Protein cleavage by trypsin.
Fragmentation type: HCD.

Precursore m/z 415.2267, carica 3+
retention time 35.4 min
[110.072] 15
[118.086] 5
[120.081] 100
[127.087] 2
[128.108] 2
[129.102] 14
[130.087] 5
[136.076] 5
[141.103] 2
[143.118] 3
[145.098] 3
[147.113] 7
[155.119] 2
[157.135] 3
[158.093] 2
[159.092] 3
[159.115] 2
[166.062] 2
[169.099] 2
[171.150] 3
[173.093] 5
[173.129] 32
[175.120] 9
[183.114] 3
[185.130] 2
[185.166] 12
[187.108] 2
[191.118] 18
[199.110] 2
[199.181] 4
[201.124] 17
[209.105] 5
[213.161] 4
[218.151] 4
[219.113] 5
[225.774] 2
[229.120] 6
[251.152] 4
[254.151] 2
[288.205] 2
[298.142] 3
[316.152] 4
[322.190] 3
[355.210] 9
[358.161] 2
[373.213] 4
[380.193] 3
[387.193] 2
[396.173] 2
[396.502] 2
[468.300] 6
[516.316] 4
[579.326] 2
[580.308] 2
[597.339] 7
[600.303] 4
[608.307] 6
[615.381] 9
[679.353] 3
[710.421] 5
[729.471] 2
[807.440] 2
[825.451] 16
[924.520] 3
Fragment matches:
mz,ion
147.113,y1
218.151,y2
355.210,y3
468.300,y4
597.339,y5
710.421,y6
825.451,y7
924.520,y8
219.113,b2
129.102,y1-H2O
130.087,y1-NH3
201.124,y2-NH3
579.326,y5-H2O
580.308,y5-NH3
807.440,y7-H2O
191.118,a2
145.098,internal AT-CO
173.093,internal AT
209.105,internal HA
229.120,internal DL
251.152,internal LH
298.142,internal TVD-H2O
316.152,internal TVD
322.190,internal LHA
358.161,internal DLE
380.193,internal ELH
110.072,immonium H
120.081,immonium F
ID: FATVDLELHAK
Reliability: 99%
Modified residues: none
Formula: C57H90N14O17
Calculated mass: 1242.6608 Da
Explained intensity: 65%
Cleavages seen: 9 of 10
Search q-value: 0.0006
Residues whose order the peaks leave open: F1-A2